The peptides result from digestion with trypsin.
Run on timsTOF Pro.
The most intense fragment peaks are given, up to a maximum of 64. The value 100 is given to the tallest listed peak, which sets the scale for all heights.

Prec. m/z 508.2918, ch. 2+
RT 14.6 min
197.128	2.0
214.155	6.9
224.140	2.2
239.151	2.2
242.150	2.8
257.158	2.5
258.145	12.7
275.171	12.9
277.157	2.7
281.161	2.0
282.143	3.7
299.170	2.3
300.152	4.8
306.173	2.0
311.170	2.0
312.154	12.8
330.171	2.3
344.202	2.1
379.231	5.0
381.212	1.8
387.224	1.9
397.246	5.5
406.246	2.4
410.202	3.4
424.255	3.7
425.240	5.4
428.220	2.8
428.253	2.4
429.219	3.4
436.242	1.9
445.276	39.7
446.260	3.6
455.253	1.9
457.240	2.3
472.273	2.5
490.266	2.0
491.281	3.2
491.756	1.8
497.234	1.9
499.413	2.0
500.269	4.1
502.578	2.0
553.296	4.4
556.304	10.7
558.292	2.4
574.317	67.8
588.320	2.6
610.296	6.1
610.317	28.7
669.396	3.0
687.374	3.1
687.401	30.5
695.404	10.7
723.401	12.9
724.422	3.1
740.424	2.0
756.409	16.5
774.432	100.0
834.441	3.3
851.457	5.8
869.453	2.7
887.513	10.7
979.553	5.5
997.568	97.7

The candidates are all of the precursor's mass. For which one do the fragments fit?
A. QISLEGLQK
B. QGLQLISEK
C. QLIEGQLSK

Best fit: A
Counting the matched b and y ions gives 8 for A, 3 for B and 3 for C.

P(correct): 0.99
Peak identities:
a2	214.155
b2-H2O	224.140
b2	242.150
y2-H2O	257.158
y2-NH3	258.145
y2	275.171
internal LEG-H2O	282.143
internal GLQ	299.170
internal LEG	300.152
b3-H2O	311.170
b3-NH3	312.154
y6 2+	344.202
b4-H2O	424.255
b4-NH3	425.240
y4-NH3	428.253
y4	445.276
b5-H2O	553.296
y5-H2O	556.304
y5	574.317
b6-H2O	610.317
y6-H2O	669.396
y6	687.401
b7-H2O	723.401
y7	774.432
b8-H2O	851.457
y8	887.513